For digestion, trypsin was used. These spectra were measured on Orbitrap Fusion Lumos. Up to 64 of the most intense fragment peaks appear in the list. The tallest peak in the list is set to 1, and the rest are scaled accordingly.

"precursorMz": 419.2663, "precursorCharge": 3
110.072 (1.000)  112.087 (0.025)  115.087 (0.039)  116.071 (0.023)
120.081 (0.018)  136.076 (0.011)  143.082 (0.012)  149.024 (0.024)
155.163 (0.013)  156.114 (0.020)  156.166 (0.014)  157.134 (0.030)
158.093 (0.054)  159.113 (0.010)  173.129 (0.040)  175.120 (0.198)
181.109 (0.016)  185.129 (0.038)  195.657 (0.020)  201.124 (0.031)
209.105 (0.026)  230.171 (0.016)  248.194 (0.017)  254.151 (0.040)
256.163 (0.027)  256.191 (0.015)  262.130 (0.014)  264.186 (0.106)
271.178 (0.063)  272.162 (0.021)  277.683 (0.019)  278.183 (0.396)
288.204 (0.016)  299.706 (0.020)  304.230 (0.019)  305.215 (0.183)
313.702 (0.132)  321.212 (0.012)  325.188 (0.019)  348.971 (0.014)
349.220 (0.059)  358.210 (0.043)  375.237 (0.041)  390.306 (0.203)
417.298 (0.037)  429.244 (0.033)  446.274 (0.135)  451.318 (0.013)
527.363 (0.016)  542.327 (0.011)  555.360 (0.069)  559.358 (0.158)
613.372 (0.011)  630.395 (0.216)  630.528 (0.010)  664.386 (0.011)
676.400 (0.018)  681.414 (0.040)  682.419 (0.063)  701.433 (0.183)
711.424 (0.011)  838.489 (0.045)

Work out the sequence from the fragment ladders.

The precursor's neutral mass is 1254.777 Da, given m/z 419.2663 and charge 3+.

y ladder, read from the C-terminal end, beginning with water plus a proton (19.018):
y1 175.120: +156.102 = R
y2 288.204: +113.084 = L/I
y3 375.237: +87.033 = S
y4 446.274: +71.037 = A
y5 559.358: +113.084 = L/I
y6 630.395: +71.037 = A
y7 701.433: +71.038 = A
y8 838.489: +137.056 = H
Last y -> MH+ (whole peptide): 417.30 = L/I with the terminal +304.21

The peptide assignment is [+304.2071]-IHAALASLR, for which the calculated mass is 1254.773 Da. The masses do not tell L from I, so that choice is not read from the ladders.

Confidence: secure, 99%
Ion assignments: 175.12 [y(1)], 288.20 [y(2)], 375.24 [y(3)], 446.27 [y(4)], 559.36 [y(5)], 630.40 [y(6)], 701.43 [y(7)], 838.49 [y(8)], 555.36 [b(2)], 278.18 [b(2)++], 313.70 [b(3)++], 349.22 [b(4)++], 158.09 [y(1)-NH3], 271.18 [y(2)-NH3], 358.21 [y(3)-NH3], 429.24 [y(4)-NH3], 542.33 [y(5)-NH3], 613.37 [y(6)-NH3], 390.31 [a(1)], 527.36 [a(2)], 115.09 [int AA-CO], 143.08 [int AA], 157.13 [int AL-CO], 173.13 [int SL-CO], 181.11 [int HA-CO], 185.13 [int AL], 201.12 [int SL], 209.11 [int HA], 254.15 [int LAS-H2O], 272.16 [int LAS], 110.07 [imm(H)], 112.09 [imm(R-NH3)], 305.22 [tag ion]